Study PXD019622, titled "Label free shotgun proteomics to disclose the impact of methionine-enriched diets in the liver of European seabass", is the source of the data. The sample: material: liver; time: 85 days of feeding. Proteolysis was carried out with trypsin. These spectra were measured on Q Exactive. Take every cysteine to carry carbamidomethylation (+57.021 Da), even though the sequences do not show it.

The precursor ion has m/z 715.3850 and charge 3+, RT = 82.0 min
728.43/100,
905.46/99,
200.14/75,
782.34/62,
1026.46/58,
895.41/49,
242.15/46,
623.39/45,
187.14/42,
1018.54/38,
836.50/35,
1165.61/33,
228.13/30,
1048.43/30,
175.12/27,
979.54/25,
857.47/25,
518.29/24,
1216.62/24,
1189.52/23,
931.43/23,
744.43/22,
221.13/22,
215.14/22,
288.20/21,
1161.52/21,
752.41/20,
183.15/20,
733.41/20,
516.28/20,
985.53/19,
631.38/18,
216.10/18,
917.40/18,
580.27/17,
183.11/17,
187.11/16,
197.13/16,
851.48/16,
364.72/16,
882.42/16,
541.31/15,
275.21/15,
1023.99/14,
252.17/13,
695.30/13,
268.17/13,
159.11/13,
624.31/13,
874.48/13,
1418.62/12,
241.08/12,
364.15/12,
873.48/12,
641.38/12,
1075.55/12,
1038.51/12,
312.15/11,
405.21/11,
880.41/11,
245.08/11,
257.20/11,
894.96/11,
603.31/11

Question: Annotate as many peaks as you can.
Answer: 275.21 -> y2+, 733.41 -> y6+, 905.46 -> y8+, 1018.54 -> y9+, 1165.61 -> y10+, 894.96 -> y16++, 228.13 -> b2+, 623.39 -> b6+, 851.48 -> b8+, 979.54 -> b9+, 257.20 -> y2-H2O+, 200.14 -> a2+, 268.17 -> internal PLG, 624.31 -> internal PLGPMQ

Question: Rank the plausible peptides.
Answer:
1. NLKPLGPMQFLGDEETVKK, 0.99

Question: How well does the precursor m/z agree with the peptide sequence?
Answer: Calculated m/z: 715.3855; error: -0.7 ppm.